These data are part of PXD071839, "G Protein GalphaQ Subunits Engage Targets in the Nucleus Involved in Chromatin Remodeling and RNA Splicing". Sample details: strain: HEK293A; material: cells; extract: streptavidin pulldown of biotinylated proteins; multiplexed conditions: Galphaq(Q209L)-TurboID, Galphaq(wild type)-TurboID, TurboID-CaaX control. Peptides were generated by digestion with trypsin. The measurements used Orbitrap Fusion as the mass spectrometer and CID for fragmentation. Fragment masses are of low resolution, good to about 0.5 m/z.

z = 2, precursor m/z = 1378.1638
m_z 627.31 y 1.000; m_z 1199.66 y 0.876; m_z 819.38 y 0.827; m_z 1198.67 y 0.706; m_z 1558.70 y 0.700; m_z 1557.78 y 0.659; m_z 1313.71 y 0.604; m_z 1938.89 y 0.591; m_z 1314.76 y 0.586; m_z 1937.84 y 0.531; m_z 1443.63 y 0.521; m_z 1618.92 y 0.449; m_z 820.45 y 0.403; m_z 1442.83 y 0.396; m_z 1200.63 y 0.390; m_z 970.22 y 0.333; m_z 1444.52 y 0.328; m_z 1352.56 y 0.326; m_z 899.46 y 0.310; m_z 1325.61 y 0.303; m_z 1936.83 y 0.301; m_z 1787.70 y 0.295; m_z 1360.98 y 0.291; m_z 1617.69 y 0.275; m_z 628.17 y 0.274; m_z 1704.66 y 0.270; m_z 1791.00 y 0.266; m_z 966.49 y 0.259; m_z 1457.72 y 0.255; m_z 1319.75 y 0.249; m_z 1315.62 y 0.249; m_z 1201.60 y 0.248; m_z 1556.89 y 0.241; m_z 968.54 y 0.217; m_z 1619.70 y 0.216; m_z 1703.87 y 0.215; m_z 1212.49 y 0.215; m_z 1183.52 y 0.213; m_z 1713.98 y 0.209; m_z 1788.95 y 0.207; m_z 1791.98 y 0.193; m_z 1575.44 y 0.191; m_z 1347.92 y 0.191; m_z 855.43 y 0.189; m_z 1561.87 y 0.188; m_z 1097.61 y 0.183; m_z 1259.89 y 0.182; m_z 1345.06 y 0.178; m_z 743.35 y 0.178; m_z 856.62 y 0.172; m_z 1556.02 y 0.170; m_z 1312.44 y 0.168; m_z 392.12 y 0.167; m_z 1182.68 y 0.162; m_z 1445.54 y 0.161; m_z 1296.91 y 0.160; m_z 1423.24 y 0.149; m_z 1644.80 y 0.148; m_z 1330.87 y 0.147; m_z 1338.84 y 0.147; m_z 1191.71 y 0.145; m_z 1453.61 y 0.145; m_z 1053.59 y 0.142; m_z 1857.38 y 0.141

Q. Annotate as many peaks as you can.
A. 627.31 [y5]; 855.43 [y7]; 968.54 [y8]; 1097.61 [y9]; 1198.67 [y10]; 1556.02 [y13]; 1936.83 [y16]; 392.12 [b1]; 819.38 [b5]; 966.49 [b6]; 1053.59 [b7]; 1557.78 [b11]; 1787.70 [b13]; 1183.52 [b8-NH3]; 1182.68 [b8-H2O or y20 2+]; 1313.71 [y11 or b9]; 1442.83 [y12 or b10]; 628.17 [y5 iso1]; 820.45 [b5 iso1]; 1558.70 [b11 iso1]

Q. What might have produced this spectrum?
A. [TMTpro]-SPSQDFSFIEDTEILDSAMYR
Confidence: confident, 99%
Other candidates: nothing close

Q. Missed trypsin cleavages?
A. Count: 0.